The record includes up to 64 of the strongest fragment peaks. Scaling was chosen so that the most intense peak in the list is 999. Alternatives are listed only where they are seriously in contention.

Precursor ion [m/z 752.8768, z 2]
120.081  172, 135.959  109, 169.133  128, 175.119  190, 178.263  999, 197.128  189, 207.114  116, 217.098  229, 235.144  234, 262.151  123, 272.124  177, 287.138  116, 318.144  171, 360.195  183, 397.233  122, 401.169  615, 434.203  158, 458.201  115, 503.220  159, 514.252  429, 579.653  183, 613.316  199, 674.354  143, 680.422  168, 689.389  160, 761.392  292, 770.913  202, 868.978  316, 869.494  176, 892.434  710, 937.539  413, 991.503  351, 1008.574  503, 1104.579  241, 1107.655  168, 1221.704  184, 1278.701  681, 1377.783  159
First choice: [+43.0058]-DIELVMSQANVSR
Reliability: fairly confident, 85%
Alternative assignments: anything else [doubtful, 15%]
Modifications: carbamylation on the N-terminus
Mass error: +2.6 ppm
Explained intensity: 36%
Cleavages seen: 8 of 12
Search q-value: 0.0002
Protein match: Nascent polypeptide-associated complex subunit alpha (Naca, Q60817)
Protein positions: 180-192
Precursor neutral mass: 1503.739 Da
Order taken from the database: D1-I2, Q8-V11
Fragment ions: 175.119 = y1+, 262.151 = y2+, 272.124 = b2+, 287.138 = int(SQA), 401.169 = b3+, 514.252 = b4+, 613.316 = b5+, 674.354 = y6+, 761.392 = y7+, 892.434 = y8+, 991.503 = y9+, 1104.579 = y10+

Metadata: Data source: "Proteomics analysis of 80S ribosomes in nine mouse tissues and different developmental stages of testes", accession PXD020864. The biological source of the sample is Mus musculus. Sample details: material: kidney; time: adult; extract: 80S ribosome (monosome) proteins. The digest was prepared with trypsin. The instrument was Orbitrap Fusion Lumos, and the fragmentation method was HCD.